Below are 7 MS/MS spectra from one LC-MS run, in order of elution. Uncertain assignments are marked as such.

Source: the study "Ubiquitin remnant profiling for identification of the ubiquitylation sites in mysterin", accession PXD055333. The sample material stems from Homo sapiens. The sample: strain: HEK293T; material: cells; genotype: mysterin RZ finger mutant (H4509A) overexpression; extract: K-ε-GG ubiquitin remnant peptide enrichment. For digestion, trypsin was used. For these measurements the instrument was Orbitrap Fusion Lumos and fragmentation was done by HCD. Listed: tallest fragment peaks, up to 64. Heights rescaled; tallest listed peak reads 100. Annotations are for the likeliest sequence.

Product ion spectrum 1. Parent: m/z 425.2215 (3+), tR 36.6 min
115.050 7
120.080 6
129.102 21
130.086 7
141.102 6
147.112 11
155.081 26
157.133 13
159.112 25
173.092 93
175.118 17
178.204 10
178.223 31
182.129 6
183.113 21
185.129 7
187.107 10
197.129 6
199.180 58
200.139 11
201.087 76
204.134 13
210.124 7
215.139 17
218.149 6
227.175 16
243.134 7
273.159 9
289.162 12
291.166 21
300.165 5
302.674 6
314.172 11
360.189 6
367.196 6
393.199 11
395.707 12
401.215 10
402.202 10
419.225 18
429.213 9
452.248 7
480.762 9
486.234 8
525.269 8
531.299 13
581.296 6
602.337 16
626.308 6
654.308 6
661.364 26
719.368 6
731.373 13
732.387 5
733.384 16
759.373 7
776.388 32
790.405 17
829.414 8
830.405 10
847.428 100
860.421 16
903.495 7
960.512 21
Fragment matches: 175.118 [y1 +R] | 289.162 [y2 +N] | 531.299 [y3 +K[GG]] | 602.337 [y4 +A] | 731.373 [y5 +E] | 860.421 [y6 +E] | 210.124 [b2-H2O] | 525.269 [b5-H2O] | 654.308 [b6-H2O] | 200.139 [a2]
Leading candidate: QVSVEEAK[GG]NR - good
Chemical formula: C51H88N18O20
Theoretical neutral mass: 1272.6422 Da
Precursor mass error: +0.3 ppm
Matched intensity: 11%
Backbone bonds with an ion: 6 of 9
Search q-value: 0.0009
Source protein: Ras-related protein Ral-A (RALA, P11233)

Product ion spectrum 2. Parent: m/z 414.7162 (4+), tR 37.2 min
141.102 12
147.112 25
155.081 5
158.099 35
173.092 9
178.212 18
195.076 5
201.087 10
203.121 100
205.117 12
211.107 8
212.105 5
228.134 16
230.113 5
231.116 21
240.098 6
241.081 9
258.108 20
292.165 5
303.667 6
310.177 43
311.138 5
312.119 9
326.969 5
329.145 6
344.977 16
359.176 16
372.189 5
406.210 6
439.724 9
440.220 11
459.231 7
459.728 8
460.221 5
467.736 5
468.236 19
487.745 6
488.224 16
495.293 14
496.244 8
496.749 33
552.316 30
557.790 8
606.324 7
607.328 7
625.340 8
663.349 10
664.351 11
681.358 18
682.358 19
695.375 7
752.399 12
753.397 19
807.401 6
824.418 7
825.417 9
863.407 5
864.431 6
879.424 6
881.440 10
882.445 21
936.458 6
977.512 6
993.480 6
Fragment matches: 147.112 [y1 +K] | 993.480 [y9] | 372.189 [y14⁴⁺] | 228.134 [b3 +GLG] | 663.349 [b7] | 879.424 [b9 +TD] | 440.220 [b9²⁺]
Leading candidate: GLGHQVATDALVAM[Oxidation]EK - good
Chemical formula: C70H118N20O24S
Theoretical neutral mass: 1654.8349 Da
Precursor mass error: +0.5 ppm
Matched intensity: 9%
Backbone bonds with an ion: 5 of 15
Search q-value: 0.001
Source protein: RNA-splicing ligase RtcB homolog (RTCB, Q9Y3I0)

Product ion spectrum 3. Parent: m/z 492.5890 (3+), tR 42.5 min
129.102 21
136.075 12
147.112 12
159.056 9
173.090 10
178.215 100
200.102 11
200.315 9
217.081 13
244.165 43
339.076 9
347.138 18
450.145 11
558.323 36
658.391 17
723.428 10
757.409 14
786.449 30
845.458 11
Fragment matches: 147.112 [y1 +K] | 244.165 [y2 +P] | 558.323 [y6] | 347.138 [b3 +M[Oxidation]QA] | 129.102 [y1-H2O]
Leading candidate: M[Oxidation]QASIEK[GG]GGSLPK - good
Chemical formula: C61H106N18O22S
Theoretical neutral mass: 1474.7450 Da
Precursor mass error: +0.1 ppm
Matched intensity: 33%
Backbone bonds with an ion: 4 of 12
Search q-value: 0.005
Source protein: Nucleophosmin (NPM1, P06748)

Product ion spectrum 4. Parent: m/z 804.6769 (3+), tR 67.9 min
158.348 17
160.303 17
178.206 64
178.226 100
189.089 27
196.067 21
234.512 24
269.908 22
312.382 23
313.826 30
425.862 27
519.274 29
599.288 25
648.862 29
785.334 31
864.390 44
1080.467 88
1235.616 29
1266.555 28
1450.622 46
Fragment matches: 519.274 [y4] | 864.390 [y7 +DET] | 1080.467 [y9 +SE] | 1266.555 [y10 +W] | 1450.622 [y12 +PS] | 785.334 [b5-NH3]
Leading candidate: K[GG]MQNWC[Carbamidomethyl]PSWSEDETLC[Carbamidomethyl]AR - good
Chemical formula: C100H150N30O34S3
Theoretical neutral mass: 2411.0093 Da
Precursor mass error: -0.2 ppm
Matched intensity: 37%
Backbone bonds with an ion: 5 of 17
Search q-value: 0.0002
Source protein: Eukaryotic translation initiation factor 2A (EIF2A, Q9BY44)

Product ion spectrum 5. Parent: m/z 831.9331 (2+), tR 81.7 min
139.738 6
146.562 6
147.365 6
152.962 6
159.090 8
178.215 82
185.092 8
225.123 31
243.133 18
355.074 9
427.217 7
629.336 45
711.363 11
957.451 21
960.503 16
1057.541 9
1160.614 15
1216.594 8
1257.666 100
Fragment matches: 960.503 [y7] | 1160.614 [y9 +SL] | 1257.666 [y10 +P] | 629.336 [y10²⁺] | 243.133 [b2 +[Acetyl]-SL] | 225.123 [b2-H2O] | 185.092 [int(PS)] | 427.217 [int(PSLE)]
Leading candidate: [Acetyl]-SLYPSLEDLK[GG]VDK - fair or [Acetyl]-SLYPSLEDLKVDK[GG] - speculative
Source protein: Syntenin-1 (SDCBP, O00560)

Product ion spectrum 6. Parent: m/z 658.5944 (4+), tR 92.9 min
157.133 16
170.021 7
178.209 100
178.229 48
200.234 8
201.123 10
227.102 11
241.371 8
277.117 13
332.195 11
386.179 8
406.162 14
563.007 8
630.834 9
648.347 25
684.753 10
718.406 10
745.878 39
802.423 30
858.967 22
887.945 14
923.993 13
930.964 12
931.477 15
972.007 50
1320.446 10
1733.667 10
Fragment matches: 630.834 [y9²⁺] | 745.878 [y11²⁺ +TE] | 802.423 [y12²⁺ +L] | 858.967 [y13²⁺ +L] | 972.007 [y15²⁺ +PE] | 648.347 [y15³⁺] | 332.195 [b3 +ALF] | 157.133 [a2] | 406.162 [int(FEE)]
Leading candidate: ALFEEVPELLTEAEK[GG]KEWVEK - speculative or ALFEEVPELLTEAEKKEWVEK[GG] - speculative or ALFEEVPELLTEAEKK[GG]EWVEK - speculative
Source protein: Bifunctional purine biosynthesis protein ATIC (ATIC, P31939)

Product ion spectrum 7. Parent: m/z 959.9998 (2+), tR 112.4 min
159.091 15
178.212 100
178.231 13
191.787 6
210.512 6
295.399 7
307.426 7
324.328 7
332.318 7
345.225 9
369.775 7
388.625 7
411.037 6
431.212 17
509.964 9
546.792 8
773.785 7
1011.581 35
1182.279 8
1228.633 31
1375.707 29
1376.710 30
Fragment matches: 345.225 [y3 +VAR] | 1011.581 [y9] | 1228.633 [y11 +GC[Carbamidomethyl]] | 1375.707 [y12 +F] | 431.212 [b3 +LMW] | 159.091 [imm(W)] | 1376.710 [y12 M+1]
Leading candidate: LMWLFGC[Carbamidomethyl]PLLLDDVAR - good
Chemical formula: C89H139N21O22S2
Theoretical neutral mass: 1917.9845 Da
Precursor mass error: +0.3 ppm
Matched intensity: 45%
Backbone bonds with an ion: 5 of 15
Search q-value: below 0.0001
Source protein: Phosphoribosylformylglycinamidine synthase (PFAS, O15067)